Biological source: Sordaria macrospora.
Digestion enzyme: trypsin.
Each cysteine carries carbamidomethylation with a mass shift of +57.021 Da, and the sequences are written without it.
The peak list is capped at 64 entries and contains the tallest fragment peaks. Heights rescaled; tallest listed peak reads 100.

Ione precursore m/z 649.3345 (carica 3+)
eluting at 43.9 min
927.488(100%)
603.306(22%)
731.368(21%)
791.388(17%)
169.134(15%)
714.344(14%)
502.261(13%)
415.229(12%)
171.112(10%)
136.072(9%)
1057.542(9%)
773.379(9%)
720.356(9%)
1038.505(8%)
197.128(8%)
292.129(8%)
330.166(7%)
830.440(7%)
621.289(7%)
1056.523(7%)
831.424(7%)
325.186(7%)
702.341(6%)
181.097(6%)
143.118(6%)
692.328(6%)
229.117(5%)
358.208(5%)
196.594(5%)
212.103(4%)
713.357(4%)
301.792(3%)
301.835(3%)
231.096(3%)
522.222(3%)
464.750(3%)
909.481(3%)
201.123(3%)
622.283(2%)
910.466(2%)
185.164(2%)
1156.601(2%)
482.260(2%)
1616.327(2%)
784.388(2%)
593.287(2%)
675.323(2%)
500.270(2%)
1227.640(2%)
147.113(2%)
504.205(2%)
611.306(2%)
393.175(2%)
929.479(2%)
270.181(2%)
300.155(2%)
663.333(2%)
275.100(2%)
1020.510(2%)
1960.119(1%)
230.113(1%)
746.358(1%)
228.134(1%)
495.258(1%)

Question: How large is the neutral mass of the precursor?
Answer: 1944.982 Da, from (m/z − 1.00728) × 3.

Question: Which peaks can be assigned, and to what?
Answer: 147.113 y1+ +K | 358.208 y3+ +PN | 415.229 y4+ +G | 502.261 y5+ +S | 603.306 y6+ +T | 731.368 y7+ +Q | 830.440 y8+ +V | 927.488 y9+ +P | 1056.523 y10+ +E | 292.129 b2+ +YQ | 393.175 b3+ +T | 522.222 b4+ +E | 621.289 b5+ +V | 720.356 b6+ +V | 791.388 b7+ +A | 713.357 y7-H2O+ | 714.344 y7-NH3+ | 909.481 y9-H2O+ | 910.466 y9-NH3+ | 275.100 b2-NH3+ | 504.205 b4-H2O+ | 702.341 b6-H2O+ | 773.379 b7-H2O+ | 143.118 int(VA-CO) | 169.134 int(PV-CO) | 171.112 int(VA) | 197.128 int(PV) | 201.123 int(EV-CO) | 212.103 int(PN) | 228.134 int(VQ) | 229.117 int(EV) | 230.113 int(QT) | 231.096 int(TE) | 270.181 int(VVA) | 300.155 int(AVE) | 325.186 int(PVQ) | 330.166 int(TEV)

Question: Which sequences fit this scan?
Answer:
  YQTEVVAVEPVQTSGPNK - 99%

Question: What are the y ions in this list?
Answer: y1, y3, y4, y5, y6, y7, y8, y9 and y10.

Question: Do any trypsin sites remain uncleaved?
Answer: Count: 0.

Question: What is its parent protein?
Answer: L-ornithine N(5)-monooxygenase (SMACR_07744, A0A8S8ZJ17), residues 176 to 193.

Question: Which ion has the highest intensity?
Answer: Ion: y9+. m/z: 927.488. Corresponds to the last 9 residues (PVQTSGPNK), charge 1+.